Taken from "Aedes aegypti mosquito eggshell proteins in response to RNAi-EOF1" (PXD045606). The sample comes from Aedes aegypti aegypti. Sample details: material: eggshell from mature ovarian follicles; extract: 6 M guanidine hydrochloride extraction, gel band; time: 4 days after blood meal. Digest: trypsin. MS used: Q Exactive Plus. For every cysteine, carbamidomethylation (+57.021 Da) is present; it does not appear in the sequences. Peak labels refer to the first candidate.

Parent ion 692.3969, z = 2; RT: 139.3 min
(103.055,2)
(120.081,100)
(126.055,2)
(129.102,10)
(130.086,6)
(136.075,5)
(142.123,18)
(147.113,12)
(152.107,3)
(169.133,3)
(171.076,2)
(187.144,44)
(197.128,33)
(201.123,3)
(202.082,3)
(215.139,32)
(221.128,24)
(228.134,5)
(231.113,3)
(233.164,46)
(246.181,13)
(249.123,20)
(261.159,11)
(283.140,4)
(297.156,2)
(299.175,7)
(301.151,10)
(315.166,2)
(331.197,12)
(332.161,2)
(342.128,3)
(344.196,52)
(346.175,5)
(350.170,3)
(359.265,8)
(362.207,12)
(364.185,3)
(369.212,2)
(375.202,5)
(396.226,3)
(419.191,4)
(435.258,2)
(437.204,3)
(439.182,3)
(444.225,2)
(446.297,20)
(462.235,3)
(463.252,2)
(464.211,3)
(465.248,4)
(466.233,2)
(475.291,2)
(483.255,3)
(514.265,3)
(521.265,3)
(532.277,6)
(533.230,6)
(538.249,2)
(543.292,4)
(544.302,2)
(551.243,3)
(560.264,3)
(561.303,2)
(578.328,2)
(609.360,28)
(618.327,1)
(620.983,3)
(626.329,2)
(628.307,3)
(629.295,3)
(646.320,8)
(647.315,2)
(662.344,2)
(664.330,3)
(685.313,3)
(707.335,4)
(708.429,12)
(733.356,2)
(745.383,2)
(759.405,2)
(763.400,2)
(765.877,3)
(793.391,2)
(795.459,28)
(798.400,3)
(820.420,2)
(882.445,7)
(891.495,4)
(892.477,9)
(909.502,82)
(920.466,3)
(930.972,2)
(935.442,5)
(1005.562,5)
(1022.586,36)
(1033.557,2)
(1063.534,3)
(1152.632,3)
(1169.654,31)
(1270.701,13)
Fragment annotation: 120.081 [F immonium], 129.102 [y1-18], 130.086 [y1-17], 136.075 [Y immonium], 147.113 [y1], 187.144 [a2], 197.128 [b2-18], 201.123 [SI internal], 202.082 [NS internal], 215.139 [b2], 221.128 [TF-28 internal], 228.134 [IN internal], 231.113 [TF-18 internal], 233.164 [FI-28 internal], 246.181 [y2], 249.123 [TF internal], 261.159 [FI internal], 283.140 [NSV-18 internal], 297.156 [INS-18 internal], 301.151 [NSV internal], 315.166 [INS internal], 332.161 [SVY-18 internal], 344.196 [b3-18], 346.175 [YSI-18 internal], 350.170 [SVY internal], 359.265 [y3], 362.207 [b3], 364.185 [YSI internal], 375.202 [FIN internal], 437.204 [SVYS internal], 446.297 [y4], 462.235 [FINS internal], 463.252 [VYSI internal], 464.211 [NSVY internal], 475.291 [b4], 609.360 [y5], 708.429 [y6], 795.459 [y7], 891.495 [y8-18], 892.477 [y8-17], 909.502 [y8], 1005.562 [y9-17], 1022.586 [y9], 1152.632 [y10-17], 1169.654 [y10], 1270.701 [y11]
Interpretation: ITFINSVYSIVK, firm
PTMs: none | Chemical formula: C66H106N14O18 | Mass error: -1.2 ppm | Neutral mass: 1382.779 Da | Residues whose order the peaks leave open: none
Further peaks fit a co-eluting peptide: ESPPEDVFIKDIFNDPSK (3+), giving 331.197 [y3], 560.264 [y5], 707.335 [y6], 820.420 [y7], 935.442 [y8], 1063.534 [y9]